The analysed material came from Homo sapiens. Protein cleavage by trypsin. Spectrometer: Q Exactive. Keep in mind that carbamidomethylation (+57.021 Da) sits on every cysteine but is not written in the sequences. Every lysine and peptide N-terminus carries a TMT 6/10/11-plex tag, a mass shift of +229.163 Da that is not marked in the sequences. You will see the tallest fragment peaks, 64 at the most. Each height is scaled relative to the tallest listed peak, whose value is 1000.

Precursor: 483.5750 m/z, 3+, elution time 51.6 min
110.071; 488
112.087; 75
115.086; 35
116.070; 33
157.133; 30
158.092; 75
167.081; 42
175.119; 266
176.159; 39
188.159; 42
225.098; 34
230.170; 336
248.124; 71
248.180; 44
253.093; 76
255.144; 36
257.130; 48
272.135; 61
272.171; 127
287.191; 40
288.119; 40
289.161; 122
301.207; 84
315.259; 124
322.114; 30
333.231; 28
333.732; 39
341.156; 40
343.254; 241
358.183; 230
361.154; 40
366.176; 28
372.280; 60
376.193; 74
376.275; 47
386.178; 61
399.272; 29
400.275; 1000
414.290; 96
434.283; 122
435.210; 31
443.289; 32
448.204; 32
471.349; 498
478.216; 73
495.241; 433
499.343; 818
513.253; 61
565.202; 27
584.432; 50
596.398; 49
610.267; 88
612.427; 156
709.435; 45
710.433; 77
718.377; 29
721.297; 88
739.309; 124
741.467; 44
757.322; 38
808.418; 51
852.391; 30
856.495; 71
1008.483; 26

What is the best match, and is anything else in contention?
LGVIEDHS(ph)NR, probability 0.99

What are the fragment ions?
  175.119 y(1)
  289.161 y(2)
  343.254 b(1)
  400.275 b(2)
  499.343 b(3)
  612.427 b(4)
  741.467 b(5)
  856.495 b(6)
  158.092 y(1)-NH3
  272.135 y(2)-NH3
  358.183 y(3)-H3PO4
  495.241 y(4)-H3PO4
  248.124 y(4)-H3PO4^2
  610.267 y(5)-H3PO4
  739.309 y(6)-H3PO4
  852.391 y(7)-H3PO4
  1008.483 y(9)-H3PO4
  315.259 a(1)
  372.280 a(2)
  471.349 a(3)
  584.432 a(4)
  225.098 int DH-CO
  253.093 int DH
  110.071 imm(H)
  112.087 imm(R-NH3)
  230.170 intact tag